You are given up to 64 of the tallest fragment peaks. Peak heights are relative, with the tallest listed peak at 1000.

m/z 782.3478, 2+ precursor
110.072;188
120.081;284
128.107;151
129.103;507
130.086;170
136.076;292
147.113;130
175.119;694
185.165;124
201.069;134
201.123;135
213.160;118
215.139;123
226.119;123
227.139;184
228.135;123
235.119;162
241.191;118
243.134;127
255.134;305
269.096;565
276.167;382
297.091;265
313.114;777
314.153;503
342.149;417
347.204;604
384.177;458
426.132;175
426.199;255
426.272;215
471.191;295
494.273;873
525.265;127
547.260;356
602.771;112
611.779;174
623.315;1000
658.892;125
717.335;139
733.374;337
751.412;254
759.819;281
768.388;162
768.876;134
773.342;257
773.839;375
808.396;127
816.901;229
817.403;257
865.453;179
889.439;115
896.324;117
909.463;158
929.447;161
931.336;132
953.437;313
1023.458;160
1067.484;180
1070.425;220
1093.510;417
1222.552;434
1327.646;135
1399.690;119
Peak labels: [(175.119, "y1"), (276.167, "y2"), (347.204, "y3"), (494.273, "y4"), (623.315, "y5"), (751.412, "y6"), (865.453, "y7"), (1093.510, "y8"), (547.260, "y8^2"), (1222.552, "y9"), (611.779, "y9^2"), (342.149, "b2"), (471.191, "b3"), (1070.425, "b7"), (602.771, "y9-18^2"), (201.069, "a1"), (314.153, "a2"), (773.342, "precursor-18^2"), (773.839, "precursor-17^2"), (215.139, "internal IE-28"), (243.134, "internal IE"), (120.081, "imm(F)")]
Peptide: C[Nethylmaleimide]IEC[Nethylmaleimide]NKEFATR
Confidence: almost certain
Elemental formula: C66H102N18O22S2 | Precursor mass error: -3.0 ppm | Share of listed intensity explained: 48% | Backbone bonds with an ion: 9 of 10 | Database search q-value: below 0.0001 | Observed mass: 1562.681 Da | Stretches of unproven order: C1-I2

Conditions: Species sampled: Drosophila melanogaster. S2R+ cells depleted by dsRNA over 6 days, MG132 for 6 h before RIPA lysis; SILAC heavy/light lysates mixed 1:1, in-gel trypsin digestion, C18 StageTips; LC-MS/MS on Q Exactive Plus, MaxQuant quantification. Conditions of this sample: strain: S2R+; material: cells; genotype: control knockdown (lacZ dsRNA). The peptides result from digestion with trypsin. Instrument and fragmentation method: Q Exactive Plus, HCD.